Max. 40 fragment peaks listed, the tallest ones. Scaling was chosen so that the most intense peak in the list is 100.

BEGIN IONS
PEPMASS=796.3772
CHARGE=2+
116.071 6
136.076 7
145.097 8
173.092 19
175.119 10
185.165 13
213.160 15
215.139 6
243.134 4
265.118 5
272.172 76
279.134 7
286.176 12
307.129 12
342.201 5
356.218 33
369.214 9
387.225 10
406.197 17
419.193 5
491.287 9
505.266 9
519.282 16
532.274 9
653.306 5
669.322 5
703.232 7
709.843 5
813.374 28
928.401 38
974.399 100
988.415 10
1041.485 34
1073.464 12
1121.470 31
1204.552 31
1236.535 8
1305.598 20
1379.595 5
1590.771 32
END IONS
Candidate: IVE[+14.0157]YVPENSC[+57.0215]DPR
Match probability: 0.90
PTMs: methylation on E3 and carbamidomethylation on C10
Elemental formula: C68H106N18O24S
Monoisotopic mass: 1590.7348 Da
Precursor error: +3.2 ppm
Matched intensity: 53%
Order not fixed by the main ion series: I1-V2, P6-D11
Ions assigned: 136.08 (imm(Y)), 175.12 (y1), 185.17 (a2), 213.16 (b2), 215.14 (int VE[+14.0157]-CO), 243.13 (int VE[+14.0157]), 272.17 (y2), 279.13 (int E[+14.0157]Y-CO), 307.13 (int E[+14.0157]Y), 356.22 (b3), 406.20 (int VE[+14.0157]Y), 491.29 (a4), 505.27 (int VE[+14.0157]YV), 519.28 (b4), 703.23 (int PENSC[+57.0215]D), 974.40 (y8), 1073.46 (y9), 1236.54 (y10), 1379.60 (y11)

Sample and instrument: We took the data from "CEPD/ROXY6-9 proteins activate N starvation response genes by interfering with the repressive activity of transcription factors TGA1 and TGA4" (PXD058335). Sample: Arabidopsis thaliana. Experimental condition: strain: Col-0; material: root; treatment: biotin 150 µM, 1 h; extract: streptavidin pull-down of biotinylated proteins. For digestion, trypsin was used. Measurements were performed with Q Exactive HF as the instrument. Fragments with a clear isotope pattern were recalculated as singly charged ions.